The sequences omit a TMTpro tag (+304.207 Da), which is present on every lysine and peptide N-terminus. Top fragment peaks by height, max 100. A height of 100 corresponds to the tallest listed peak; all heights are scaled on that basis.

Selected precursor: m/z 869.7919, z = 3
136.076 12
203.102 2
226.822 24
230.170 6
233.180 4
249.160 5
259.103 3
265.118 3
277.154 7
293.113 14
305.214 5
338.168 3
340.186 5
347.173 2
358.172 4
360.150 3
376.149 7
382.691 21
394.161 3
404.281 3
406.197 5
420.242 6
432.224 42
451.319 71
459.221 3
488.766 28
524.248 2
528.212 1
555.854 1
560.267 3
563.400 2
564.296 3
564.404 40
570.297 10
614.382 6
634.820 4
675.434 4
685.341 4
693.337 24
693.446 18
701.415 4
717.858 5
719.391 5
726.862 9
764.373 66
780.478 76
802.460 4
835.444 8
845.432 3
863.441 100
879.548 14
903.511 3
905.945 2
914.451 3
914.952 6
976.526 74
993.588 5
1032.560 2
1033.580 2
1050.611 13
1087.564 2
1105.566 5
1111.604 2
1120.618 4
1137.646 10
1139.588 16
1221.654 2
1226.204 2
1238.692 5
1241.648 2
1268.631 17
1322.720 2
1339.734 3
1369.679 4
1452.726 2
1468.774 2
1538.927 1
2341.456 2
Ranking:
  DGSEAVLYETTSGNVSEIK [99%]
Mods: only the fixed ones; Chemical formula: C100[13C]14H185N23[15N]4O41; Calculated mass: 2606.3572 Da; Precursor mass error: -1.3 ppm; Matched intensity: 74%; Bond coverage: 17 of 18; Protein: Chalcone isomerase domain-containing protein (Bd1761, Q6MM80); Protein positions: 182-200; Taxon: Bdellovibrio bacteriovorus; Precursor neutral mass: 2606.354 Da
What each peak is: imm(Y) (136.08) | internal-TT (203.10) | internal-LY-CO (249.16) | internal-SGN (259.10) | internal-YE-CO (265.12) | internal-LY (277.15) | internal-YE (293.11) | whole tag (305.21) | internal-SGNV (358.17) | internal-TSGN (360.15) | internal-YET-H2O (376.15) | internal-YET (394.16) | internal-LYE (406.20) | b1 (420.24) | y1 (451.32) | b3 (564.30) | y2 (564.40) | y3-H2O (675.43) | b4 (693.34) | y3 (693.45) | b5 (764.37) | y4 (780.48) | a6 (835.44) | b6-H2O (845.43) | b6 (863.44) | y5 (879.55) | b7 (976.53) | y6 (993.59) | y7-NH3 (1033.58) | y7 (1050.61) | y8-NH3 (1120.62) | y8 (1137.65) | b8 (1139.59) | y9-NH3 (1221.65) | y9 (1238.69) | b9 (1268.63) | y10-NH3 (1322.72) | y10 (1339.73) | b10 (1369.68) | b11-H2O (1452.73) | y11 (1468.77)

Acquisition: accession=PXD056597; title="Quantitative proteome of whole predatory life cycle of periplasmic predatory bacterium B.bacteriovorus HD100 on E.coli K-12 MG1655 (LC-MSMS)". Organism of origin: Bdellovibrio bacteriovorus HD100. Digested with trypsin. Recorded on Orbitrap Fusion Lumos.